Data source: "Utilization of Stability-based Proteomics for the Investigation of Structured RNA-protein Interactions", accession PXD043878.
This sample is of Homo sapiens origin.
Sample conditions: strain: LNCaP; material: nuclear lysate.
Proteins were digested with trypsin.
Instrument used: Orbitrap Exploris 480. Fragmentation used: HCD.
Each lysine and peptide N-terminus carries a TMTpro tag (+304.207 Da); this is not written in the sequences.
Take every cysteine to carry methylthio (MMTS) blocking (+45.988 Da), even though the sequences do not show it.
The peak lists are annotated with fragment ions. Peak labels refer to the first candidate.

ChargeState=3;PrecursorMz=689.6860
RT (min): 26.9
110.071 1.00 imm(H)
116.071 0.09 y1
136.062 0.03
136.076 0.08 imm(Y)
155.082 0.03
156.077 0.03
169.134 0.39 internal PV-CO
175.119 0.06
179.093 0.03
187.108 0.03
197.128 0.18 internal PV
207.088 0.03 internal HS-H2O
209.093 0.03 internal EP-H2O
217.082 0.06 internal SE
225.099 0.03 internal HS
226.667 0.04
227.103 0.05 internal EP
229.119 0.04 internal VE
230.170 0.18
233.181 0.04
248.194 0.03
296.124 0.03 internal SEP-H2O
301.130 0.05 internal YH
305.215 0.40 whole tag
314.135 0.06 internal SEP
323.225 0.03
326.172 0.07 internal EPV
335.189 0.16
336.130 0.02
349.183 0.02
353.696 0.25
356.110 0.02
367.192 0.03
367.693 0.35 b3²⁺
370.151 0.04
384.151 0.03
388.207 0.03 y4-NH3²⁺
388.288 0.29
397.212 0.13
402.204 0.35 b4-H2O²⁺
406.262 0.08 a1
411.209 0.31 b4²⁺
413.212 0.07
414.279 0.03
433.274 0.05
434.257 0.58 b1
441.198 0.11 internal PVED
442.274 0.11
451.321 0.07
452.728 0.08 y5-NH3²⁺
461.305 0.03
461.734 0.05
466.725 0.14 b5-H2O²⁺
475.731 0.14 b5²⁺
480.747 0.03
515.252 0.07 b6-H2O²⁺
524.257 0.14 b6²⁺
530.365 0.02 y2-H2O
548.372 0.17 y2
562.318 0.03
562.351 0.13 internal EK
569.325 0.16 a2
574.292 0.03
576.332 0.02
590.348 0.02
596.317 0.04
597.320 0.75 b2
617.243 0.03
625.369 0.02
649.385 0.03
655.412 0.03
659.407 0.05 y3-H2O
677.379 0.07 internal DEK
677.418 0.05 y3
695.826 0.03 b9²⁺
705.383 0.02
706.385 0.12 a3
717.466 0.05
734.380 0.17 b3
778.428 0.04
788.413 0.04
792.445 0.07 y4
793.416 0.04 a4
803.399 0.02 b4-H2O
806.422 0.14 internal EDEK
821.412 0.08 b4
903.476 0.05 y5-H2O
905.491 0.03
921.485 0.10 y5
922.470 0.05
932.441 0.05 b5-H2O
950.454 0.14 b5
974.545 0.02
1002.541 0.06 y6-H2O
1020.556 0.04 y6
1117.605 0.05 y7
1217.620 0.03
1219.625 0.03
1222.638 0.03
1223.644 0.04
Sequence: EYHSEPVEDEKP
How sure: very strong
Other contenders: none close
PTMs: only the fixed ones
Chemical formula: C79[13C]14H141N17[15N]4O31
Calculated monoisotopic mass: 2066.0453 Da
Precursor error: -4.4 ppm
Intensity explained: 74%
Backbone bonds with an ion: 11 of 11
Organism: Homo sapiens
Precursor neutral mass: 2066.036 Da
Termini: one end was not made by the enzyme
Residues the ladder does not order: none